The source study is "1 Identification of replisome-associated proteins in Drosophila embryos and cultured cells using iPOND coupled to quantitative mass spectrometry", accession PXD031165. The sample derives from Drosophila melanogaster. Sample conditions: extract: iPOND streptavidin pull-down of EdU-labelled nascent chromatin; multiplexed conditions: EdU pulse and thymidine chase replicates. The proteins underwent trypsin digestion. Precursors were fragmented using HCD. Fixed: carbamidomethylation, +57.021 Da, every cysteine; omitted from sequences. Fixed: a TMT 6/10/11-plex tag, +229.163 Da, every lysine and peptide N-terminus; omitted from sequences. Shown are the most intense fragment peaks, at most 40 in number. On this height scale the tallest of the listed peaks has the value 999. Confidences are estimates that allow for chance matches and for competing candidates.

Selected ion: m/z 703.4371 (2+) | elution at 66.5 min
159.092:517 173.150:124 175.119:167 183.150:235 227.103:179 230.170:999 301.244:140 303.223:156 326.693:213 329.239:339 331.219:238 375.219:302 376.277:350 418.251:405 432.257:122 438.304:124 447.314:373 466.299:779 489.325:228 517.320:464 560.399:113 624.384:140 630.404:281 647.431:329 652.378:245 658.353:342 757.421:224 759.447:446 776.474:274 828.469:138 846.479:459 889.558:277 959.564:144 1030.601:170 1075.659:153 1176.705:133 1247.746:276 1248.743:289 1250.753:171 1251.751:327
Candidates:
1) TSVLESIAK (prob. 0.99)
PTMs: only the fixed ones | Chemical formula: C57[13C]8H114N12[15N]2O19 | Theoretical neutral mass: 1404.8594 Da | Mass error: +0.2 ppm | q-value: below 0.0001 | Observed mass: 1404.860 Da | Stretches of unproven order: none
Peak assignments:
376.277 y1
447.314 y2
560.399 y3
647.431 y4
776.474 y5
889.558 y6
1075.659 y8
331.219 b1
418.251 b2
517.320 b3
630.404 b4
759.447 b5
846.479 b6
959.564 b7
1030.601 b8
828.469 b6-18
303.223 a1
489.325 a3
230.170 tag ion